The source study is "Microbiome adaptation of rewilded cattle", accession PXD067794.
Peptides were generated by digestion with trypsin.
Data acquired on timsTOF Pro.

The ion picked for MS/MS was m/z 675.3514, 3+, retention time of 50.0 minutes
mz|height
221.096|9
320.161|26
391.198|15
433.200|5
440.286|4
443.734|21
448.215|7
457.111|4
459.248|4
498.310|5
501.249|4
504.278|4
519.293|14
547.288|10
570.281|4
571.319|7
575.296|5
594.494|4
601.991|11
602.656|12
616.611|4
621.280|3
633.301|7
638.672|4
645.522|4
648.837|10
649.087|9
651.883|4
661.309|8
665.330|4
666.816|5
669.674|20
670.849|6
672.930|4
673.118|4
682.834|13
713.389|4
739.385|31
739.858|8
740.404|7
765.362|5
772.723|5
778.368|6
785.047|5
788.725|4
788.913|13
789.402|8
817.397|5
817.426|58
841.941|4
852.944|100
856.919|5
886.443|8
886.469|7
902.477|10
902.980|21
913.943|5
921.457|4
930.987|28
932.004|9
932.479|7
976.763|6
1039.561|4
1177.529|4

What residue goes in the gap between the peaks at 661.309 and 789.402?
The distance between the peaks is 128.093, which fits the residue mass of lysine (K), 128.095.

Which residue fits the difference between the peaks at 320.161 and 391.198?
The separation is 71.037, consistent with alanine (A) at residue mass 71.037.

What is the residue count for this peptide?
It contains 19 residues.

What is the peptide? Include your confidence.
YGVAGVLVYTDPKDINDGK
Match confidence: 0.99

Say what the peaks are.
433.200: y4; 661.309: y6; 789.402: y7; 886.469: y8; 443.734: y8(2+); 501.249: y9(2+); 633.301: y11(2+); 682.834: y12(2+); 739.385: y13(2+); 788.913: y14(2+); 817.426: y15(2+); 852.944: y16(2+); 902.477: y17(2+); 601.991: y17(3+); 930.987: y18(2+); 221.096: b2; 320.161: b3; 391.198: b4; 448.215: b5; 547.288: b6; 519.293: a6; 669.674: p-NH3(3+); 902.980: y17(2+)+i